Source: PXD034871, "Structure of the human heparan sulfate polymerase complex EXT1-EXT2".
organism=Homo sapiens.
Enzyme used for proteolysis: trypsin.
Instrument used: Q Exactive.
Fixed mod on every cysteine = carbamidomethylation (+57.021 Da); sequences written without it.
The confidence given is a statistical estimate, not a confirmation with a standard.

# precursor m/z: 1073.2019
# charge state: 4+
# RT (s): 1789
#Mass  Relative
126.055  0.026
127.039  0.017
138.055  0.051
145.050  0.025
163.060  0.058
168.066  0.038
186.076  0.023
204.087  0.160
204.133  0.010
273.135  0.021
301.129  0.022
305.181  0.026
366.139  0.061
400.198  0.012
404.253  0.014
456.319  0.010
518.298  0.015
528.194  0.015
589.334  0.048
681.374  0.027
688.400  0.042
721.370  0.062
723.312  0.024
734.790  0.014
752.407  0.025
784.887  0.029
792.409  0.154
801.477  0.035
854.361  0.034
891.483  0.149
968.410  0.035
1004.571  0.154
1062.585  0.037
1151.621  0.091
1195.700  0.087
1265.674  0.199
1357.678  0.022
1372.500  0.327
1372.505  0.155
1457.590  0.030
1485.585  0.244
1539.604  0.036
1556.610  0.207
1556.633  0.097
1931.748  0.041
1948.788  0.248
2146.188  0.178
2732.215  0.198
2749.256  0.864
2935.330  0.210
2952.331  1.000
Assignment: NWVDAHMNCEDIAMNFLVAN(+1540.53)VTGK, 90%
PTMs: an N-glycan of composition HexNAc2Hex7 on N20
Chemical formula: C176H277N35O82S3
Calculated mass: 4288.7743 Da
Protein match: Exostosin-2 (EXT2, Q93063)
Position in protein: 618-641
Protein's organism: Homo sapiens
Precursor neutral mass: 4288.778 Da
Residues the ladder does not order: N1-W2, D4-H6, C9-D11, N15-F16, G23-K24
Explained peaks:
204.133 y2
305.181 y3
404.253 y4
518.298 y5
589.334 y6
688.400 y7
801.477 y8
1062.585 y10
301.129 b2
400.198 b3
723.312 b6
854.361 b7
968.410 b8
1372.505 b11
1485.585 b12
1556.633 b13
1948.788 b16
734.790 b12-NH3^2
1539.604 b13-NH3
1931.748 b16-NH3
273.135 a2
1457.590 a12
138.055 HexNAc fragment oxonium
168.066 HexNAc-2H2O oxonium
186.076 HexNAc-H2O oxonium
204.087 HexNAc oxonium
366.139 HexHexNAc oxonium
528.194 Hex2HexNAc oxonium
2749.256 Y0
2952.331 Y1